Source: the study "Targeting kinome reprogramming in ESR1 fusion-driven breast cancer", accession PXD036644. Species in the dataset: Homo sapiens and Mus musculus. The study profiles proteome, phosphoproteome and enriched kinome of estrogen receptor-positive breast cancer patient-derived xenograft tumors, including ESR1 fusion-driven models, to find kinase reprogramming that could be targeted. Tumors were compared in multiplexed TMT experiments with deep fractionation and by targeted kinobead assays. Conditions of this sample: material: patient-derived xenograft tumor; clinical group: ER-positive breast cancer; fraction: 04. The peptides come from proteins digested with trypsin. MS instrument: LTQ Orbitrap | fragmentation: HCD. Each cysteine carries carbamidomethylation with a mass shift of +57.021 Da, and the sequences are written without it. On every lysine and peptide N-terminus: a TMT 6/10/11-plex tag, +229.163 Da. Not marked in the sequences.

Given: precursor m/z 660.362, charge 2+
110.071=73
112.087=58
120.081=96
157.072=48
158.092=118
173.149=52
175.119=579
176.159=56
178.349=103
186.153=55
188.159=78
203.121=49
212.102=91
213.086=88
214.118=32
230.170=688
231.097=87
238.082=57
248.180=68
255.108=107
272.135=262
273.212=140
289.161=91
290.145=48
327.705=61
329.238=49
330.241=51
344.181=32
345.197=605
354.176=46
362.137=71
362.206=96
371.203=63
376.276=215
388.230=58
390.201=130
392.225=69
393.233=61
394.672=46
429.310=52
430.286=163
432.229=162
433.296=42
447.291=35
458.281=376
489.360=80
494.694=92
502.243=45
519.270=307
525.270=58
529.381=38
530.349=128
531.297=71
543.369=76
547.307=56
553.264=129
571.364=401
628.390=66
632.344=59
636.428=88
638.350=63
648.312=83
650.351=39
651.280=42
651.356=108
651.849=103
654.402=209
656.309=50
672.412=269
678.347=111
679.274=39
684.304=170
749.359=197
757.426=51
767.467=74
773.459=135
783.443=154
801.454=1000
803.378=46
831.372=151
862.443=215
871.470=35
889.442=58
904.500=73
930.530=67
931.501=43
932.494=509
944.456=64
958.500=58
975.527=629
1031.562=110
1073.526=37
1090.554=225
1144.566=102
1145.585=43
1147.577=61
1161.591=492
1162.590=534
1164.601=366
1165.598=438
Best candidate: DLLTEMVNR (secure)
Modifications: only the fixed ones
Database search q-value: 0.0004
Neutral mass: 1318.709 Da
Peptide ends: one end was not made by the enzyme
Peak assignments: y1 +R = 175.119 | y2 +N = 289.161 | y3 +V = 388.230 | y4 +M = 519.270 | y5 +E = 648.312 | y6 +T = 749.359 | y7 +L = 862.443 | y8 +L = 975.527 | b1 +D = 345.197 | b2 +L = 458.281 | b3 +L = 571.364 | b4 +T = 672.412 | b5 +E = 801.454 | b6 +M = 932.494 | b7 +V = 1031.562 | y1-NH3 = 158.092 | y2-NH3 = 272.135 | y3-NH3 = 371.203 | y4-NH3 = 502.243 | y8-NH3 = 958.500 | b4-H2O = 654.402 | b5-H2O = 783.443 | a2 = 430.286 | a3 = 543.369 | a5 = 773.459 | a6 = 904.500 | p-H2O^2 = 651.356 | p-NH3^2 = 651.849 | int(TE-H2O) = 213.086 | int(VN) = 214.118 | int(TE) = 231.097 | int(LTE) = 344.181 | int(TEM) = 362.137 | imm. R-NH3 = 112.087 | tag ion = 230.170